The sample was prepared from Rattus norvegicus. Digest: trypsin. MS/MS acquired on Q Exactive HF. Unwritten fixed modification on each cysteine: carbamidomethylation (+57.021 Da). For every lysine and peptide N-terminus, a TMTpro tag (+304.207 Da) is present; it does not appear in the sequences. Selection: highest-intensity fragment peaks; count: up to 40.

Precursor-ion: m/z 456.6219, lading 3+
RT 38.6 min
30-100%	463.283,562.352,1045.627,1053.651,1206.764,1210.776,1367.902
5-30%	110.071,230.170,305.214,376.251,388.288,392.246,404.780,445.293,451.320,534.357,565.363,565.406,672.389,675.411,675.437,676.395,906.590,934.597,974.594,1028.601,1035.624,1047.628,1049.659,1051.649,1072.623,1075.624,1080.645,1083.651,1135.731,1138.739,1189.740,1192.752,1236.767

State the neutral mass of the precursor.
It comes to 1366.844 Da, via (m/z − 1.00728) × 3.

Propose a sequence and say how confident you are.
1. SAVIQNK [confident, 99%]

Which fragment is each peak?
y1 451.320, y2 565.363, b1 392.246, b2 463.283, b3 562.352, b4 675.437, y3-H2O 675.411, y3-NH3 676.395, a3 534.357, cleaved tag 305.214

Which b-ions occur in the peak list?
b1, b2, b3 and b4.

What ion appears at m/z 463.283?
The ion b2 accounts for m/z 463.283: the first 2 residues (SA), charge 1+.

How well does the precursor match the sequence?
The error is +0.7 ppm relative to the theoretical m/z of 456.6216.